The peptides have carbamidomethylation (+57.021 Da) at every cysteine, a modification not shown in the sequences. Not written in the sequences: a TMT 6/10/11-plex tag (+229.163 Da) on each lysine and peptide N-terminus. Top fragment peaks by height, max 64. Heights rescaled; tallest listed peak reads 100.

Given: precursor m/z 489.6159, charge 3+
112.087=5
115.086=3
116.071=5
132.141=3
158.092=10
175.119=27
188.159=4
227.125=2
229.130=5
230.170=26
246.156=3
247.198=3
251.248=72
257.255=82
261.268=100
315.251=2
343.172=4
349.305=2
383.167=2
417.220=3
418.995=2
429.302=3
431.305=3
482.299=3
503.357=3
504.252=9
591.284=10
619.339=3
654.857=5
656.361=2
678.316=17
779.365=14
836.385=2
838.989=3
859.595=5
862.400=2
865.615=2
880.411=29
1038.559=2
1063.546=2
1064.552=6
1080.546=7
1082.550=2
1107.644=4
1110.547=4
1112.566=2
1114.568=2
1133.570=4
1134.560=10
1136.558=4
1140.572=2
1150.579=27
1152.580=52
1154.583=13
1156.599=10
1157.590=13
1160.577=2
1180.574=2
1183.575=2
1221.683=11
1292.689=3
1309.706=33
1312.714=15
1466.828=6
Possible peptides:
* KTTSSSGNAR	high, 99%
Chemical formula: C54[13C]8H109N17[15N]2O21 | Monoisotopic mass: 1465.8254 Da | Matched intensity: 26% | Backbone bonds with an ion: 9 of 9 | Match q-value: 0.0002 | Protein match: Protein transport protein SEC61 subunit beta (MGAL_10B027958, A0A8B6HF43) | Protein positions: 36-45 | Stretches of unproven order: none
Fragment annotation: 175.119 y1 | 246.156 y2 | 417.220 y4 | 504.252 y5 | 591.284 y6 | 678.316 y7 | 779.365 y8 | 880.411 y9 | 482.299 b5^2 | 1107.644 b7 | 1221.683 b8 | 158.092 y1-17 | 229.130 y2-17 | 343.172 y3-17 | 862.400 y9-18 | 1466.828 p | 112.087 imm. R-17 | 230.170 cleaved tag

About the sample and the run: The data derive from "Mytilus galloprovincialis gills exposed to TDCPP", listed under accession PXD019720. Source organism: Mytilus galloprovincialis. Peptides were generated by digestion with trypsin. Recorded on LTQ Orbitrap Elite.